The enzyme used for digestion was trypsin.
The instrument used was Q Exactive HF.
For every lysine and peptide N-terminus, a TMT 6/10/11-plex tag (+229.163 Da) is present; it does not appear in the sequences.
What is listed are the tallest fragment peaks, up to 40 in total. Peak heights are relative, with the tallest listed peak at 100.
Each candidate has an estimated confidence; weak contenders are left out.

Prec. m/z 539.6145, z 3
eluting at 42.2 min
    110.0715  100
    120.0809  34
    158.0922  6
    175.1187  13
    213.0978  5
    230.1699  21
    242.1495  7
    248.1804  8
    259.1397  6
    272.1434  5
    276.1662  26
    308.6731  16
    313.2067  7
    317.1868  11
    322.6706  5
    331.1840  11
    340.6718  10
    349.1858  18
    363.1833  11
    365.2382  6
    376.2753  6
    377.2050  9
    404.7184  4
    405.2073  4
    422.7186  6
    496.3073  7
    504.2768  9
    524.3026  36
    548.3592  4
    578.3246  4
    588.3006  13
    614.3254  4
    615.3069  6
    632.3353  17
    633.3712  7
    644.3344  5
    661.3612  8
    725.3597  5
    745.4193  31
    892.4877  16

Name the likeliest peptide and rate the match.
M[Oxidation]PNHFLQVETR, probability 0.99

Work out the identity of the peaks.
m/z 110.0715: H immonium
m/z 120.0809: F immonium
m/z 158.0922: y1-17
m/z 175.1187: y1
m/z 230.1699: whole tag
m/z 242.1495: int LQ
m/z 259.1397: y2-17
m/z 276.1662: y2
m/z 363.1833: b4^2
m/z 377.2050: b1
m/z 405.2073: y3
m/z 504.2768: y4
m/z 524.3026: b3-64
m/z 588.3006: b3
m/z 614.3254: y5-18
m/z 615.3069: y5-17
m/z 632.3353: y5
m/z 661.3612: b4-64
m/z 725.3597: b4
m/z 745.4193: y6
m/z 892.4877: y7

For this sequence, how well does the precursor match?
Error in ppm: -7.8 (calculated m/z 539.6187).